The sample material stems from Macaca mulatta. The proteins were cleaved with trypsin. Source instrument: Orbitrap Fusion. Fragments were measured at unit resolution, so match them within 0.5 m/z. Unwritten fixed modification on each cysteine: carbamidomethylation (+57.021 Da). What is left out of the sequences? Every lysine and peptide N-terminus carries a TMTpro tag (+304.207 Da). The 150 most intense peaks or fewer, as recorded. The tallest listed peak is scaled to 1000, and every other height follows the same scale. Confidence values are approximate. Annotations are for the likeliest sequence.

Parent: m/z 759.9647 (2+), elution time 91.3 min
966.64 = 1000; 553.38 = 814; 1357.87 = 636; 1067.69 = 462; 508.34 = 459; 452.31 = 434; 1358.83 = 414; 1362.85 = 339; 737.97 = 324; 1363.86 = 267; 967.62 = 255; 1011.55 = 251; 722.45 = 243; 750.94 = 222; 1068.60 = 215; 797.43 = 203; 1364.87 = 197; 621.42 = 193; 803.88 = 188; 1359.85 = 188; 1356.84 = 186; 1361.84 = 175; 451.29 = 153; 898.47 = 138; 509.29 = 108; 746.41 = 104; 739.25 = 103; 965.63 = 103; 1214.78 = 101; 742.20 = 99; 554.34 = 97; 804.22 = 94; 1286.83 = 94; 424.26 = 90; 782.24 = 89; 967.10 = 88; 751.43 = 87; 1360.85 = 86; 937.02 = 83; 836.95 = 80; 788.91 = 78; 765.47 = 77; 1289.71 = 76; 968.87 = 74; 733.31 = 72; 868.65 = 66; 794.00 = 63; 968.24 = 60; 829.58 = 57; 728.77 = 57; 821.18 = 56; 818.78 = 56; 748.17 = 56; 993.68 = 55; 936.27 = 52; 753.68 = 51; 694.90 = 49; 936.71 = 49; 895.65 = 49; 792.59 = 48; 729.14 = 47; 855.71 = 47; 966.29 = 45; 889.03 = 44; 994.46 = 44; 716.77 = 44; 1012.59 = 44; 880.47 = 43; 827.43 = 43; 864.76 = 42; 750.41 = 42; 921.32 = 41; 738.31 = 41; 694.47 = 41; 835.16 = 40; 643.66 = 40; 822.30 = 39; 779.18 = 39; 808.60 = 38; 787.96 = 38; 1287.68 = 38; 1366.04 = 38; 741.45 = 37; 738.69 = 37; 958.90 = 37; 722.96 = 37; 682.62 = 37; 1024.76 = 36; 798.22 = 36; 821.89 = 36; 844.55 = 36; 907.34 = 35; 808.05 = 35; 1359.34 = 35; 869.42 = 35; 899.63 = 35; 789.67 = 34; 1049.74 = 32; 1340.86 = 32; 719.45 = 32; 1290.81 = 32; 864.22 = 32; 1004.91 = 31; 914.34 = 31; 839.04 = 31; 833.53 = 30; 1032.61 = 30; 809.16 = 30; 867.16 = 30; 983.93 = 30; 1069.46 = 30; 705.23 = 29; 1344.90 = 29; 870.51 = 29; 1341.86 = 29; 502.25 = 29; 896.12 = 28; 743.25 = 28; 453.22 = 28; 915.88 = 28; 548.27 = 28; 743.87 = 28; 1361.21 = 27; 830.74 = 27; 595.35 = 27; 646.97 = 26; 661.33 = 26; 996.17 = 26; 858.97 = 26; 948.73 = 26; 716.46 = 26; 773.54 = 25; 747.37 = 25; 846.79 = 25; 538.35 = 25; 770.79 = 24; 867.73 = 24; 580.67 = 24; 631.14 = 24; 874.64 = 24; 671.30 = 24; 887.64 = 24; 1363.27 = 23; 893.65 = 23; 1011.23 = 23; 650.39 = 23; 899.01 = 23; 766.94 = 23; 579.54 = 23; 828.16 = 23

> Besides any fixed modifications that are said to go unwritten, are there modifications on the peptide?
None.

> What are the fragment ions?
451.29	y1
508.34	y2
621.42	y3
722.45	y4
966.64	y6
1067.69	y7
452.31	b1
553.38	b2
650.39	b3
797.43	b4
898.47	b5
1011.55	b6
880.47	b5-H2O
424.26	a1
750.94	precursor-H2O^2
453.22	b1 iso1
509.29	y2 iso1
554.34	b2 iso1
1012.59	b6 iso1

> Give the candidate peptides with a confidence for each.
1. FTPFTLGK: 0.99